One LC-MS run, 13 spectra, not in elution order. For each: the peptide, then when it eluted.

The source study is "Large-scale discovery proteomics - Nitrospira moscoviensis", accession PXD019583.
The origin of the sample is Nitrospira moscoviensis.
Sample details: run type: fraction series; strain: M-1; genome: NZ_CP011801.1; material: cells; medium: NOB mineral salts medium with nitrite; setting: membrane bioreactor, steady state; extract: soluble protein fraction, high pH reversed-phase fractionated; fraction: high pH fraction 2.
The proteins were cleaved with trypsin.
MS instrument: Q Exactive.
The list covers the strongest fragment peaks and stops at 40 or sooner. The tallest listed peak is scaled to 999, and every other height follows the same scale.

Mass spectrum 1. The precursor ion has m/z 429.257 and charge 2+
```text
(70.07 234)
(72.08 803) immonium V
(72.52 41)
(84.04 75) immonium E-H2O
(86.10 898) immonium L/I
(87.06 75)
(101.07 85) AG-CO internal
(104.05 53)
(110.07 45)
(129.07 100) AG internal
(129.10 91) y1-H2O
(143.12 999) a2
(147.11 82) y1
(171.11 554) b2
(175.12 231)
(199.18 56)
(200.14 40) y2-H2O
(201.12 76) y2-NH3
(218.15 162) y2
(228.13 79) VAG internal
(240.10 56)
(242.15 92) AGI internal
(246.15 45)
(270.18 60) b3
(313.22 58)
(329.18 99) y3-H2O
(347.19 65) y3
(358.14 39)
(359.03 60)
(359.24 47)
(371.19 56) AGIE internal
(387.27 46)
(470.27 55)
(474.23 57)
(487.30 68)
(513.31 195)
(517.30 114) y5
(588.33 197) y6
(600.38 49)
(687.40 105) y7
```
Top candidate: AVVAGIEAK
Posterior probability: 99%
Runners-up: none
Elution time: 21.4 minutes

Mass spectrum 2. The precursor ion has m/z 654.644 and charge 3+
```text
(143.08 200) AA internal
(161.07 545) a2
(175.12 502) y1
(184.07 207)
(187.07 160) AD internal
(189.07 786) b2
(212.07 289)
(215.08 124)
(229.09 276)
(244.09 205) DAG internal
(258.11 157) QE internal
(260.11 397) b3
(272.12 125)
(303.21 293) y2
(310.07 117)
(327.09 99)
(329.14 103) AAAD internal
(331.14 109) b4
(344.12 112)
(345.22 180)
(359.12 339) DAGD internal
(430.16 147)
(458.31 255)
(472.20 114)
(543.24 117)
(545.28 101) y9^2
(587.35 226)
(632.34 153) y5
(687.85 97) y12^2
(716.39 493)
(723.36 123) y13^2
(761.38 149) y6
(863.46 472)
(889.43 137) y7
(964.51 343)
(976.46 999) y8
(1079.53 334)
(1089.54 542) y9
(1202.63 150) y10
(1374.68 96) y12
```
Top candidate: GMAAADAGDIISQEEAEKR
Posterior probability: 99%
Runners-up: none
Elution time: 53.2 minutes

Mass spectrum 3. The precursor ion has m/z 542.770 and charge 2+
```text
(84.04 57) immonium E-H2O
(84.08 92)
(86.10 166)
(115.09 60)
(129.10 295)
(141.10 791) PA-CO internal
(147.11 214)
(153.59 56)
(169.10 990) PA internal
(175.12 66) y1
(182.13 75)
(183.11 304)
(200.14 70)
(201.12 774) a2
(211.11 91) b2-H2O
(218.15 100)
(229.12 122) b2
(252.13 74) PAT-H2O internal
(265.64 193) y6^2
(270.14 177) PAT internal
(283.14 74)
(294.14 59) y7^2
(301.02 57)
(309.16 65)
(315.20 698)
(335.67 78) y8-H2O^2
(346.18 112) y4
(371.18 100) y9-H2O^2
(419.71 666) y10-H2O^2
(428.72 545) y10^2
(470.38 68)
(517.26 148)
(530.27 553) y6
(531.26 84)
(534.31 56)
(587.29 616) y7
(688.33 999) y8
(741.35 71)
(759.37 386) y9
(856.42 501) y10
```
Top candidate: EVPATGPSGGGR
Posterior probability: 99%
Runners-up: none
Elution time: 11.4 minutes

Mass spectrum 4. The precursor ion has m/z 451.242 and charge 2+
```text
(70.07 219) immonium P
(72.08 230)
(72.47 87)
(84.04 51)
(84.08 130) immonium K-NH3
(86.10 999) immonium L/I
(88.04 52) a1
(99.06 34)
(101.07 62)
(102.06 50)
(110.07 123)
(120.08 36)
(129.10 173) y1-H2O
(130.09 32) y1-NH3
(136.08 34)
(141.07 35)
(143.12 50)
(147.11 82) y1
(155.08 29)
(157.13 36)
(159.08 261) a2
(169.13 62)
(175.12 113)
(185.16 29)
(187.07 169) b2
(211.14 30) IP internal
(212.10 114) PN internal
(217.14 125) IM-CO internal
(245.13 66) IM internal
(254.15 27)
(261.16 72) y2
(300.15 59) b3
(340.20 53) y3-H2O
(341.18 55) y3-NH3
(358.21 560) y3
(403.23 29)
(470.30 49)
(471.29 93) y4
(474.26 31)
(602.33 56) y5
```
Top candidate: DAIMIPNK
Posterior probability: 99%
Runners-up: none
Elution time: 34.2 minutes

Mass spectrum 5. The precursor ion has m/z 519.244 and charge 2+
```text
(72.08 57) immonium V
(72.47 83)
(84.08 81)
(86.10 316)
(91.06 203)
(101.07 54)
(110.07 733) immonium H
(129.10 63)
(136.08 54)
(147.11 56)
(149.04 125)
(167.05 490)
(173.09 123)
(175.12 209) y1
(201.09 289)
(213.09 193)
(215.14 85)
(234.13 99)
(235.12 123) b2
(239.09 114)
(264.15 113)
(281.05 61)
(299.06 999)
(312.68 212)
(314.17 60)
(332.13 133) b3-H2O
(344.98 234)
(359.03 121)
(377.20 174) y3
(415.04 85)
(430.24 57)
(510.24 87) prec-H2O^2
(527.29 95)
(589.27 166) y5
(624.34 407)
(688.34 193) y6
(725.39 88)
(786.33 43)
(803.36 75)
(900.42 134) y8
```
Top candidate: HPDVPDAMR
Posterior probability: 99%
Runners-up: none
Probable co-eluting peptide: AELTPPPGTR/2 at m/z 519.78, with b2 201.09, b3 314.17, y4 430.24, y5 527.29, y6 624.34, y7 725.39
Elution time: 22.8 minutes

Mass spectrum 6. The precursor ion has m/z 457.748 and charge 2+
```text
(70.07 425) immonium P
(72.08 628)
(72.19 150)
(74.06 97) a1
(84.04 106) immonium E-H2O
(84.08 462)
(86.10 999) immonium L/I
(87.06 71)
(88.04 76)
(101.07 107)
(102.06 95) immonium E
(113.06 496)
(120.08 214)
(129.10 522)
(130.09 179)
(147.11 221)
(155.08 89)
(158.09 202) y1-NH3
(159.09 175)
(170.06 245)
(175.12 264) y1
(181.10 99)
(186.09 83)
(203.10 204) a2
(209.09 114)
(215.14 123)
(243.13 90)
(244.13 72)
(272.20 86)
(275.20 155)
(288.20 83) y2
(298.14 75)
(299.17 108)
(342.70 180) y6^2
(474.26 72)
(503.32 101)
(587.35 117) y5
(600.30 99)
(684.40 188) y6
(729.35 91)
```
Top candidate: TEPGIEIR
Posterior probability: 95%
Runners-up: none
Elution time: 29.2 minutes

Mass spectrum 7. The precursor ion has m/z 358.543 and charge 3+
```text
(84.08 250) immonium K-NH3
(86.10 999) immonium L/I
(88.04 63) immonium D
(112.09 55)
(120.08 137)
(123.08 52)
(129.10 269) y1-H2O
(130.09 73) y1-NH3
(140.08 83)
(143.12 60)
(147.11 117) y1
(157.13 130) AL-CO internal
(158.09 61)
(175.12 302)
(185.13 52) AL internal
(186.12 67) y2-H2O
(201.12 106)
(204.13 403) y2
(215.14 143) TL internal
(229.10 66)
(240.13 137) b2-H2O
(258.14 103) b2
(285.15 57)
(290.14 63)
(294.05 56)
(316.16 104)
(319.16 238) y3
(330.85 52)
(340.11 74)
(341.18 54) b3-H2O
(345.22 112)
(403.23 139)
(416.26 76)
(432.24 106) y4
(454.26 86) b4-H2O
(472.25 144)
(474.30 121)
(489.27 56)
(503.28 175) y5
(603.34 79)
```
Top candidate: EKTLVALDGK
Posterior probability: 99%
Runners-up: none
Elution time: 22.9 minutes

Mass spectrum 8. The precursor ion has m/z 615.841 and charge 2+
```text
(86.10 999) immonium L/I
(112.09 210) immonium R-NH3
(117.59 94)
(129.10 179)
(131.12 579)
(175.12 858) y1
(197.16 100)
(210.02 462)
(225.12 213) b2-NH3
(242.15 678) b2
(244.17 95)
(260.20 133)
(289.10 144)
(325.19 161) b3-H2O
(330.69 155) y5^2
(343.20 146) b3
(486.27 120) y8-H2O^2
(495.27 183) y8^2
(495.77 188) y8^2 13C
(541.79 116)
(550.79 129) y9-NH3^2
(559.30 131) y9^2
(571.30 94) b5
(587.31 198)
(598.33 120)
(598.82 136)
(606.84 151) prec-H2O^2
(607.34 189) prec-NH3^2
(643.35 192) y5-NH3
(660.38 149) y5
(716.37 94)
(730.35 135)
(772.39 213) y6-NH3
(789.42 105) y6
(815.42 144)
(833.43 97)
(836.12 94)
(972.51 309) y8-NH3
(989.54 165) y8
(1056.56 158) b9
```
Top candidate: LQTVESEIRR
Posterior probability: 99%
Runners-up: none
Elution time: 26.0 minutes

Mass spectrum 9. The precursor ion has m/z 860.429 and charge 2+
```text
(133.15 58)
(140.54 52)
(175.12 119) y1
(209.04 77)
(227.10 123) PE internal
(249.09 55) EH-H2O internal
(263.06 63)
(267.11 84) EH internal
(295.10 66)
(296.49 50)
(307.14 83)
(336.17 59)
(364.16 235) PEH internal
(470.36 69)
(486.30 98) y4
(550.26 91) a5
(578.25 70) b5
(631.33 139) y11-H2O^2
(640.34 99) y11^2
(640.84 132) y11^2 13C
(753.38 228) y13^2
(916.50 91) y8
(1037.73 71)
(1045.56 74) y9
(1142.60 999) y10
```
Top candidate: VDPEHPESETLPTLR
Posterior probability: 99%
Runners-up: none
Elution time: 49.3 minutes

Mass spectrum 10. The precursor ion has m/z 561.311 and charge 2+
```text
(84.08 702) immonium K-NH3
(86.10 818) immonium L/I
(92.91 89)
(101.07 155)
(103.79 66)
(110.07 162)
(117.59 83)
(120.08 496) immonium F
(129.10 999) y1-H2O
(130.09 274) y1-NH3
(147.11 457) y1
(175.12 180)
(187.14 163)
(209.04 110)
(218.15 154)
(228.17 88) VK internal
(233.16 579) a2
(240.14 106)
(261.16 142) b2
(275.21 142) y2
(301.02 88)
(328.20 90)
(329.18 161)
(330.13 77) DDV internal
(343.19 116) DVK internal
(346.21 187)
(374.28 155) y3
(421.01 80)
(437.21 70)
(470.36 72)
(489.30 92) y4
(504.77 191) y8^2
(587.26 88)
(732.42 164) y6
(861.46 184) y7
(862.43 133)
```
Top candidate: LFEKDDVKK
Posterior probability: 99%
Runners-up: none
Elution time: 10.8 minutes

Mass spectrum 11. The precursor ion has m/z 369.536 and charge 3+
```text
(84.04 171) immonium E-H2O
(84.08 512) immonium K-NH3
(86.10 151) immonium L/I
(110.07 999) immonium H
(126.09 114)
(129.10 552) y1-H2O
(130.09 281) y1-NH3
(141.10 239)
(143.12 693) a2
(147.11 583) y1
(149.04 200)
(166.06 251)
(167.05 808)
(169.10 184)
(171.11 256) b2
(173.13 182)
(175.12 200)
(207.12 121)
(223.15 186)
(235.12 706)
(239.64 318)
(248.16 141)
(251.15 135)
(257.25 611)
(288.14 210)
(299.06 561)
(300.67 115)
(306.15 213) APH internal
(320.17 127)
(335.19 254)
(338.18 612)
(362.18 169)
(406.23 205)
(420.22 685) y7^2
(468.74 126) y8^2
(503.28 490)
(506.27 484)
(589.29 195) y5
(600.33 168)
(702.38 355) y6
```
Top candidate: VAPHIEQNAK
Posterior probability: 90%
Runners-up: none
Probable co-eluting peptide: TVHPAPPASTK/3 at m/z 369.20, with y2 248.16, y3 335.19, b3 338.18, y4 406.23, y5 503.28, b5 506.27, y6 600.33
Elution time: 7.6 minutes

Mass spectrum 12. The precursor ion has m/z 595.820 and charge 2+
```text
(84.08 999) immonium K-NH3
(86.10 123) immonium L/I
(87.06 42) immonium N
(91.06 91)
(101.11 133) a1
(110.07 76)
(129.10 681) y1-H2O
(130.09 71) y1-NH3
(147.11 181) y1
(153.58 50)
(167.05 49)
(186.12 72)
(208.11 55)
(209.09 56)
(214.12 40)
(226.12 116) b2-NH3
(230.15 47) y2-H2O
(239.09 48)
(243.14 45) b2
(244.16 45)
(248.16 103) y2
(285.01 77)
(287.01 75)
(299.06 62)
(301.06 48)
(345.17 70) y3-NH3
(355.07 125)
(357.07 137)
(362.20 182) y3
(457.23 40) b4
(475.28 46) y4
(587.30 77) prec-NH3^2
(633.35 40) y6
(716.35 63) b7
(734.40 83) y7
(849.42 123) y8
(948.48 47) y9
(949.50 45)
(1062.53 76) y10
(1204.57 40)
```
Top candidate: KNVDTSAINTK
Posterior probability: 99%
Runners-up: none
Elution time: 10.5 minutes

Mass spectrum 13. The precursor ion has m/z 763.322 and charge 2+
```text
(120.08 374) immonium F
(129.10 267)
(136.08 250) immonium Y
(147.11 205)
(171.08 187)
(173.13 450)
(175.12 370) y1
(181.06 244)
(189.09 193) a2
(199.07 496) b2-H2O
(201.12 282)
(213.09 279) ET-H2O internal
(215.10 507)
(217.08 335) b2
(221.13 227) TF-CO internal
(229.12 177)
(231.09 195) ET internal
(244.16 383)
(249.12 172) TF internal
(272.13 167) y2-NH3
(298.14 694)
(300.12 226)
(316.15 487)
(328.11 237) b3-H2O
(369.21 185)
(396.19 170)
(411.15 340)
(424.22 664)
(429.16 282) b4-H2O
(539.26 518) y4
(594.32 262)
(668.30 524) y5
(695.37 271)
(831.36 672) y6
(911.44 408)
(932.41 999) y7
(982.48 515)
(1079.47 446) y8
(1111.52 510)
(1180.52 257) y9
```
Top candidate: ESETFTYESYNR
Posterior probability: 99%
Runners-up: none
Probable co-eluting peptide: VDTVEASETGIGGYK/2 at m/z 763.37, with y1 147.11, b2 215.10, b3 316.15, y4 424.22, y6 594.32, y7 695.37, y9 911.44, y10 982.48, y11 1111.52
Elution time: 44.8 minutes